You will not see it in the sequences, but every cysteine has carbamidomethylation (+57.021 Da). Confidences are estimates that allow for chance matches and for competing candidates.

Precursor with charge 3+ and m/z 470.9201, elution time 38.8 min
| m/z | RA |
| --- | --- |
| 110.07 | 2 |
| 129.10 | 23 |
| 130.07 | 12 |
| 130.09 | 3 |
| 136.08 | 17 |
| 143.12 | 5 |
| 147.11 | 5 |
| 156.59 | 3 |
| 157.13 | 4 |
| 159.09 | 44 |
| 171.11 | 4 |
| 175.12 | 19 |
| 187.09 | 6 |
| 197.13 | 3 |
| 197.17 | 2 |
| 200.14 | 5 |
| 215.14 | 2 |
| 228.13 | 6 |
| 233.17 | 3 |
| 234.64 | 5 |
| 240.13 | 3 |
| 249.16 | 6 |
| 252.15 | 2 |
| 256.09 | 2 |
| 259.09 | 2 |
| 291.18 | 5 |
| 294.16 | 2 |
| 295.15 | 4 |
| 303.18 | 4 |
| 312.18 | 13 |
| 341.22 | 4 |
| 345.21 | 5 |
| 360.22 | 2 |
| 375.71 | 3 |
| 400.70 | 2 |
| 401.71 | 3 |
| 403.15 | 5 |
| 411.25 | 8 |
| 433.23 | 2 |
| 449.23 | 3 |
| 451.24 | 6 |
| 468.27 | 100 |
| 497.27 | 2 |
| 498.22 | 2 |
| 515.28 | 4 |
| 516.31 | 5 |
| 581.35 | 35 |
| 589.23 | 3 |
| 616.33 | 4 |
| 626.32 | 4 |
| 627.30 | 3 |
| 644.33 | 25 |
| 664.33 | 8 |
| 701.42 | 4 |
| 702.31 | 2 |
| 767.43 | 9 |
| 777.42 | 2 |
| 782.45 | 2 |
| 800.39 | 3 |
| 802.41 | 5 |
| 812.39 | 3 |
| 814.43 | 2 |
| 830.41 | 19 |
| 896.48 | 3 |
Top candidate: KLGSEEWLGVHR - 0.99
Elemental formula: C63H99N19O18
Calculated mass: 1409.7415 Da
Explained intensity: 68%
Bonds covered: 7 of 11
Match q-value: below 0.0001
Protein: Cyclic dehypoxanthine futalosine synthase (mqnC, A0AA86AMJ4)
Location: 178-189
Order not fixed by the main ion series: K1-E5
Fragment ions:
175.12  y1
312.18  y2
156.59  y2(2+)
411.25  y3
468.27  y4
234.64  y4(2+)
581.35  y5
291.18  y5(2+)
767.43  y6
896.48  y7
515.28  b5
644.33  b6
830.41  b7
295.15  y2-NH3
451.24  y4-NH3
375.71  y6-NH3(2+)
497.27  b5-H2O
626.32  b6-H2O
627.30  b6-NH3
812.39  b7-H2O
616.33  a6
802.41  a7
143.12  int. LG-CO
171.11  int. LG
259.09  int. EE
294.16  int. GVH
403.15  int. GSEE
110.07  imm. H
159.09  imm. W

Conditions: Organisms in this study: Sulfurospirillum multivorans and Sulfurospirillum cavolei NBRC 109482. Experimental condition: material: cells; extract: crude extract, short SDS gel cleanup. The sample was digested using trypsin. Fragmentation by HCD; spectra measured on Orbitrap Fusion.